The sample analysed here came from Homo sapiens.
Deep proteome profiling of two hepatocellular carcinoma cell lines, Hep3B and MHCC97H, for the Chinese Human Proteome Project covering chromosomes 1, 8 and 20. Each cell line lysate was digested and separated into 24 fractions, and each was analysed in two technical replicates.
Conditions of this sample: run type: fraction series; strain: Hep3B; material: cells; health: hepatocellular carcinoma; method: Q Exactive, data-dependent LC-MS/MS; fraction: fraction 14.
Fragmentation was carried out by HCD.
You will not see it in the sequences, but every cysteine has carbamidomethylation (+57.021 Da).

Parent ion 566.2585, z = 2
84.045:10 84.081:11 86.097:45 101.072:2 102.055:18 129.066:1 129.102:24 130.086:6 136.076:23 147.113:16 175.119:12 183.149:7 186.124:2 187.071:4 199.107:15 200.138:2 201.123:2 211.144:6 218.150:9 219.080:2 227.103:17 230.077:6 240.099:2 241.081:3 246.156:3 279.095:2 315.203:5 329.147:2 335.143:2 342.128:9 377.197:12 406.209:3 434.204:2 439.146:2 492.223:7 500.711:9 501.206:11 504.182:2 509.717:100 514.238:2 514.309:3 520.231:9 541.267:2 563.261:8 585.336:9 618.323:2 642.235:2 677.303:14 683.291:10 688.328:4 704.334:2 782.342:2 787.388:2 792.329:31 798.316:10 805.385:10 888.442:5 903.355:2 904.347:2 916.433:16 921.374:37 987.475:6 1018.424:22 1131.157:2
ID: IPEDNADMAR, confident, 99%
Error: -0.2 ppm
Intensity explained: 65%
Protein match: Bifunctional purine biosynthesis protein ATIC (ATIC, P31939)
Protein positions: 81-90
Species: Homo sapiens
Neutral mass: 1130.502 Da
Marked peaks: 84.045 = imm E-H2O, 86.097 = imm L/I, 102.055 = imm E, 175.119 = y1, 183.149 = a2, 187.071 = AD internal, 199.107 = PE-CO internal, 211.144 = b2, 227.103 = PE internal, 230.077 = DN internal, 246.156 = y2, 342.128 = PED internal, 377.197 = y3, 492.223 = y4, 500.711 = y9-H2O++, 501.206 = y9-NH3++, 509.717 = y9++, 563.261 = y5, 642.235 = PEDNAD internal, 677.303 = y6, 792.329 = y7, 903.355 = y8-H2O, 904.347 = y8-NH3, 921.374 = y8, 1018.424 = y9